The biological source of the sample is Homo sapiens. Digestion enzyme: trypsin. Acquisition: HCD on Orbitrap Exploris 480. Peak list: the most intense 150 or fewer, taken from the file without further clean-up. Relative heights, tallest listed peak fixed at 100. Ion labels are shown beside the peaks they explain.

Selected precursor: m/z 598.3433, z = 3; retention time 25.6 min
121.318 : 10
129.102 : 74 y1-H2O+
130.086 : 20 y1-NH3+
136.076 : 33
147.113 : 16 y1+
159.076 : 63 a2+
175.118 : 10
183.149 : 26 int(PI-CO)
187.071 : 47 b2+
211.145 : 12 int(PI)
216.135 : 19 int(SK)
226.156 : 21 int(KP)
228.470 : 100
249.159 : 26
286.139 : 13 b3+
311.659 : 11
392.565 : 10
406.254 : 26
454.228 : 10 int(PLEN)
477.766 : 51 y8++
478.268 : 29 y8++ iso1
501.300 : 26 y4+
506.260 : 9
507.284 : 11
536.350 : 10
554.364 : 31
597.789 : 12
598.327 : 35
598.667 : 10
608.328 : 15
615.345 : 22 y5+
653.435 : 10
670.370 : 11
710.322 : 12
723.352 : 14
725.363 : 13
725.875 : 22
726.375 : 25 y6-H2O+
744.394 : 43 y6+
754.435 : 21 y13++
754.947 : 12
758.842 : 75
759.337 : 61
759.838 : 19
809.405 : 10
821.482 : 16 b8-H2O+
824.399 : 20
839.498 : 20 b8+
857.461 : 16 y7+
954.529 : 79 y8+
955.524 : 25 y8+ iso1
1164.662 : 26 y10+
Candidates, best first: {"DAVSKKPIPLENPKEK": "confident"}
PTMs: none; Formula: C80H137N21O25; Bonds covered: 9 of 15; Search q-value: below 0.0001; Protein match: Nucleolar complex protein 3 homolog (NOC3L, Q8WTT2); Protein positions: 55-70; Residues whose order the peaks leave open: D1-A2, S4-K6, P7-I8, P13-E15